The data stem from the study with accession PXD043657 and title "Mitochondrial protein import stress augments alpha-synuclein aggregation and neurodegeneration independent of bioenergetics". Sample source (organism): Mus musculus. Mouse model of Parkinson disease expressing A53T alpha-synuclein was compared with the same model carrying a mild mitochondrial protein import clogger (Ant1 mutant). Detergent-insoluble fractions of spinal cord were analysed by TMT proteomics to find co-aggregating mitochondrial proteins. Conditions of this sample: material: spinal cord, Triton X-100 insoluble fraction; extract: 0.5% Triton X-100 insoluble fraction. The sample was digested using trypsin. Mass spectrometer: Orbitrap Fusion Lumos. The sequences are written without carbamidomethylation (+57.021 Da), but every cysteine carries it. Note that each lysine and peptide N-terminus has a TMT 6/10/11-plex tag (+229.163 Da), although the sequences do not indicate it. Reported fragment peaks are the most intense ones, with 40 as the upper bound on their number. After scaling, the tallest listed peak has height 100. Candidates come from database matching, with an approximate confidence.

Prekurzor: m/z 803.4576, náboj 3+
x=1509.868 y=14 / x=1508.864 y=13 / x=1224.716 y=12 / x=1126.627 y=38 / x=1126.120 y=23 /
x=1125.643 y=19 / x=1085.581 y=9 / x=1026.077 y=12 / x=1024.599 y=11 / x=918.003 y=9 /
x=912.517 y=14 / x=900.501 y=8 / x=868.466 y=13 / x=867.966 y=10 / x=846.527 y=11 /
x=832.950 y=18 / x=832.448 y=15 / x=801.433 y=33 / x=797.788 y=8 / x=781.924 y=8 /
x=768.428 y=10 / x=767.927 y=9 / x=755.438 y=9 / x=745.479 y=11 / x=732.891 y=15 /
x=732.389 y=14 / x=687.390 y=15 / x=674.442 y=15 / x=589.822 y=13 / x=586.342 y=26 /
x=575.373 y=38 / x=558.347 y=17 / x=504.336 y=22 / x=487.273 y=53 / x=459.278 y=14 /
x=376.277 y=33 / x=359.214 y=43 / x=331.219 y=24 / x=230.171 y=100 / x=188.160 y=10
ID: no confident match
Observed mass: 2407.351 Da